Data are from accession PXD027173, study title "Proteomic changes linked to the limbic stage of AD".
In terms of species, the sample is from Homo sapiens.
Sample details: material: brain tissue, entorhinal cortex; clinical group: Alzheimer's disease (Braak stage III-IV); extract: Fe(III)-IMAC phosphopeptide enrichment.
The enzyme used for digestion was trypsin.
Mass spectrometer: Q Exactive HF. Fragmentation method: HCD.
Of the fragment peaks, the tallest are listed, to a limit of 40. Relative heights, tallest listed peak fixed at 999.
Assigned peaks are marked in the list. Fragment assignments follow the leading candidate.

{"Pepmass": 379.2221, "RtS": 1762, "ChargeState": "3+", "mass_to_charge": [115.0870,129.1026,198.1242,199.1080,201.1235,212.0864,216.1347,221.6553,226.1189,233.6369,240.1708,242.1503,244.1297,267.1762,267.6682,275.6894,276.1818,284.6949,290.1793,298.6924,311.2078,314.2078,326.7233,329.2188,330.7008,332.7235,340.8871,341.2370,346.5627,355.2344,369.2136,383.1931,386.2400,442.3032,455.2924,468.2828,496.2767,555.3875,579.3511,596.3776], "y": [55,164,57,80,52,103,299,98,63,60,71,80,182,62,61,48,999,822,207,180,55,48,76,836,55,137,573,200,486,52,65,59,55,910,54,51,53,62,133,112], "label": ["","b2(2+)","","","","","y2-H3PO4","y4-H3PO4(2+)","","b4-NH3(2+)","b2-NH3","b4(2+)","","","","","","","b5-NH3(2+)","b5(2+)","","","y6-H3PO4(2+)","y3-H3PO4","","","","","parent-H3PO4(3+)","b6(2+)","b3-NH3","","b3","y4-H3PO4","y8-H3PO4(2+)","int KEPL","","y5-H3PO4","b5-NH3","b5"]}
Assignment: KKEPLILS[Phospho]K, 0.50; KKEPLIIS[Phospho]K, 0.50
These differ only by I and L, which have the same mass.
Precursor neutral mass: 1134.644 Da